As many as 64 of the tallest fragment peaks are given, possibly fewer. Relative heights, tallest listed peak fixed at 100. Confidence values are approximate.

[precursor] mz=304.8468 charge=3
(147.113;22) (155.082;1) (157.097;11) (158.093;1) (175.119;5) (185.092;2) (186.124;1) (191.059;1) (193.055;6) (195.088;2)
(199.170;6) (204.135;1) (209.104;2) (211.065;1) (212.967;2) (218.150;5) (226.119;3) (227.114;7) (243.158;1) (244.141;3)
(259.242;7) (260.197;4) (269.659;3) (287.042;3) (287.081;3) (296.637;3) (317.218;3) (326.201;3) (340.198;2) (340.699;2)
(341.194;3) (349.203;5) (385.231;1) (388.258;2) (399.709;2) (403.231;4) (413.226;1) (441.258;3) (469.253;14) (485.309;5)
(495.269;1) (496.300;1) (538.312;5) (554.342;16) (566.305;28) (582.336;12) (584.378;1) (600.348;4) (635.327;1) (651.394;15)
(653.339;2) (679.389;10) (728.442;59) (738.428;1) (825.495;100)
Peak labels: y8 (825.50), y7 (728.44), internal-PSRPGA (566.31), y1 (147.11), a2 (157.10), y5 (485.31), y2 (260.20), internal-PSR (341.19), internal-SR (244.14), internal-PGA (226.12), b7 (653.34), y4 (388.26), b2 (185.09), b7-H2O (635.33), y5^2 (243.16), internal-PG (155.08), internal-PSRPG (495.27)
Ranked matches: {"SPSRPGALK": 0.95}
Precursor mass error: -0.3 ppm | Matched intensity: 60% | Backbone bonds with an ion: 6 of 8 | Protein: tRNA (34-2'-O)-methyltransferase regulator WDR6 (Wdr6, Q99ME2) | Position in protein: 344-352 | Taxon: Mus musculus

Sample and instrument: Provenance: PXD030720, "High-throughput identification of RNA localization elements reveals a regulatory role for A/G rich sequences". Species sampled: Mus musculus. Recorded for this sample: material: RNA pull-down eluate from differentiated neuronal cell lysate; extract: desthiobiotinylated RNA affinity purification. Enzymatic digestion was performed using trypsin. Source instrument: Q Exactive HF. Multiply charged fragments may be listed at their singly charged m/z, since the data were charge-deconvoluted.